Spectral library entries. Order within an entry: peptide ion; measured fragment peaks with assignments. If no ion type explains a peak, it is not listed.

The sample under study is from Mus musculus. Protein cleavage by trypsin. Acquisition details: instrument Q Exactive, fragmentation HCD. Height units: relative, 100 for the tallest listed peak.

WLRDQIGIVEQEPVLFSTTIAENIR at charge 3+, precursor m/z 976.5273
229.120 8 int(VE)
240.098 15 int(EQ-18)
258.110 24 int(EQ)
310.214 16 int(PVL)
357.178 13 int(DQI)
387.154 6 int(EQE)
402.246 14 y3
486.223 7 int(VEQE)
531.293 15 y4
541.311 6 b9(2+)
602.330 41 y5
605.833 15 b10(2+)
669.860 15 b11(2+)
699.359 7 b5
715.412 35 y6
730.910 24 y13(2+)
734.389 27 b12(2+)
784.445 6 a6
812.443 17 b6
816.461 33 y7
832.444 7 b14(2+)
869.463 14 b7
917.503 33 y8
982.547 49 b8
1004.538 74 y9
1081.612 34 b9
1151.605 87 y10
1210.676 31 b10
1264.698 54 y11
1338.708 17 b11
1363.741 8 y12
1439.765 6 a12
1460.816 100 y13
1467.769 73 b12
1589.879 11 y14
Conf.: secure, 99%

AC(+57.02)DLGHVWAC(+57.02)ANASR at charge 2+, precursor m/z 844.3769
175.119 4 y1
209.140 2 int(HV-28)
232.074 4 b2
237.134 6 int(HV)
294.154 3 int(GHV)
347.102 23 b3
586.275 22 y10(2+)
614.782 17 y11(2+)
626.271 23 a6
654.268 45 b6
671.328 19 y12(2+)
678.291 14 y6
725.336 12 a7
728.842 10 y13(2+)
749.335 35 y7
753.337 42 b7
808.852 5 y14(2+)
835.364 5 precursor-18(2+)
835.864 10 precursor-17(2+)
935.416 100 y8
939.405 13 b8
1010.440 5 b9
1034.488 48 y9
1171.523 16 y10
1228.571 25 y11
1241.518 4 b11
Conf.: secure, 99%

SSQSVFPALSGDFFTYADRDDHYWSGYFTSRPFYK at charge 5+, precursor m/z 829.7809
285.119 18 b3-18
303.130 8 b3
316.165 7 int(FPA)
369.214 8 int(PALS)
372.151 35 b4-18
390.162 20 b4
429.249 8 int(FPAL)
471.221 39 b5-18
489.232 10 b5
618.288 9 b6-18
851.398 9 y13(2+)
892.407 7 y21(3+)
898.486 7 y7
910.923 9 y14-18(2+)
919.944 25 y14(2+)
941.435 17 y22(3+)
1045.538 19 y8
1047.798 31 y25(3+)
1076.811 100 y26(3+)
1114.498 47 y27(3+)
1138.193 35 y28(3+)
1170.538 48 y18(2+)
1208.620 9 y9
1265.642 9 y10
1266.647 14 y10 iso1
1352.667 23 y11
1353.671 23 y11 iso1
1538.728 20 y12
Conf.: secure, 99%